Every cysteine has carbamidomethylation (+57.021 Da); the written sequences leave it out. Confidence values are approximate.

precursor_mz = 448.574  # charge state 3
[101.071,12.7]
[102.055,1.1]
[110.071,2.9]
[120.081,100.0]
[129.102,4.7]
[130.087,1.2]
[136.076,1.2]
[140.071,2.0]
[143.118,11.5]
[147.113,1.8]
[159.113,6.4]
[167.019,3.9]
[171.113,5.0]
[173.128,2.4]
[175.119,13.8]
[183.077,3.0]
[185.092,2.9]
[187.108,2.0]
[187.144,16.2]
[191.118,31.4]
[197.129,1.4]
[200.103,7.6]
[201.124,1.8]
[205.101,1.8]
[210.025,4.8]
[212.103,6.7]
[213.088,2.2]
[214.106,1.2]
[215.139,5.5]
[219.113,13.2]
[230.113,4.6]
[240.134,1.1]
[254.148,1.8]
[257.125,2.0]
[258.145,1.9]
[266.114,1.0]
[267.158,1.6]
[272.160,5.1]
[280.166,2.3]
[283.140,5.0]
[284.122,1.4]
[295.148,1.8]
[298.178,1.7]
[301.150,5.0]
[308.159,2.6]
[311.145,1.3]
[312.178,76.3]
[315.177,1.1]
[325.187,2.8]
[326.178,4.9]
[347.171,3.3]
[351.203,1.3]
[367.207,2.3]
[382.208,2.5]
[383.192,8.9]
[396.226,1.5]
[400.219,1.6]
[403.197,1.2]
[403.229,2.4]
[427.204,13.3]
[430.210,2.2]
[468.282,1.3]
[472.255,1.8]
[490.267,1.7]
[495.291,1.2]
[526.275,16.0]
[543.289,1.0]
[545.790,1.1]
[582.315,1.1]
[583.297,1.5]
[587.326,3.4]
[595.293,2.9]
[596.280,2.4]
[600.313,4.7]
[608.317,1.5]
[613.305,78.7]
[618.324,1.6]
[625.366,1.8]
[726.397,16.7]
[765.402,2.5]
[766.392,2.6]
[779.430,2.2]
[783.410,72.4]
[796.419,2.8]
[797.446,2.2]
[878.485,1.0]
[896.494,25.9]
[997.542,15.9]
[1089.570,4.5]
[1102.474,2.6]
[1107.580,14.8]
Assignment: FAQTIGISVDHR
Estimated probability: 99%
Theoretical neutral mass: 1342.6993 Da; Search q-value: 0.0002; Protein: 60S ribosomal protein L13 (ACA1_059460, L8GVI2); Neutral mass: 1342.700 Da; Residues whose order the peaks leave open: F1-A2
Assignments:
| m/z | ion |
|---|---|
| 175.119 | y1 |
| 312.178 | y2 |
| 427.204 | y3 |
| 214.106 | y3^2 |
| 526.275 | y4 |
| 613.305 | y5 |
| 783.410 | y7 |
| 896.494 | y8 |
| 997.542 | y9 |
| 219.113 | b2 |
| 347.171 | b3 |
| 618.324 | b6 |
| 295.148 | y2-17 |
| 205.101 | y3-18^2 |
| 595.293 | y5-18 |
| 596.280 | y5-17 |
| 765.402 | y7-18 |
| 878.485 | y8-18 |
| 490.267 | y9-18^2 |
| 1107.580 | y10-18 |
| 430.210 | b4-18 |
| 543.289 | b5-18 |
| 600.313 | b6-18 |
| 191.118 | a2 |
| 143.118 | internal-IG-28 |
| 159.113 | internal-SV-28 |
| 171.113 | internal-IG |
| 173.128 | internal-IS-28 |
| 187.108 | internal-SV |
| 187.144 | internal-TI-28 |
| 197.129 | internal-TI-18 |
| 200.103 | internal-AQ |
| 201.124 | internal-IS |
| 212.103 | internal-QT-18 |
| 215.139 | internal-TI |
| 230.113 | internal-QT |
| 240.134 | internal-GIS-18 |
| 254.148 | internal-TIG-18 |
| 258.145 | internal-GIS |
| 272.160 | internal-TIG |
| 283.140 | internal-AQT-18 |
| 301.150 | internal-AQT |
| 400.219 | internal-QTIG |
| 101.071 | Imm-Q |
| 110.071 | Imm-H |
| 120.081 | Imm-F |

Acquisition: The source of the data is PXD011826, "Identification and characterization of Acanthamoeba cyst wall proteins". The sample analysed here came from Acanthamoeba castellanii str. Neff. Experimental condition: strain: Neff; material: purified mature cyst walls. Proteins were proteolysed with trypsin.